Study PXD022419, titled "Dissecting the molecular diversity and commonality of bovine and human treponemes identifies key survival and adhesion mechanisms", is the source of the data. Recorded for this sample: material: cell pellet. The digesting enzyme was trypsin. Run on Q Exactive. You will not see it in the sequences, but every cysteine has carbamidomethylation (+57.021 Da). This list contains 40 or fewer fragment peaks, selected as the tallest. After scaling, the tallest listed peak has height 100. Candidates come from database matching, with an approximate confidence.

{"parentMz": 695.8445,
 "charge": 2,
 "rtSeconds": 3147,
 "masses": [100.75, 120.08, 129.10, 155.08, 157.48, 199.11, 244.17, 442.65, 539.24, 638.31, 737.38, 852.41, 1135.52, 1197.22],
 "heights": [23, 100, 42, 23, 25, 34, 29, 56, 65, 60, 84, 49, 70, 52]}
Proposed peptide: VGVGPEDVVFCGR
Confidence: probable, 90%
Alternatives: none
Elemental formula: C60H95N17O19S
Precursor mass error: +2.4 ppm
Explained intensity: 69%
Bonds covered: 5 of 12
Protein: Electron transfer flavoprotein alpha/beta-subunit N-terminal domain-containing protein (HMPREF9195_00089, A0AA87NU80)
Precursor neutral mass: 1389.674 Da
Order taken from the database: V1-V3, G4-E6, F10-R13
Peak assignments: {"120.08": "imm F", "129.10": "a2", "155.08": "GP internal", "539.24": "y4", "638.31": "y5", "737.38": "y6", "852.41": "y7", "1135.52": "y10"}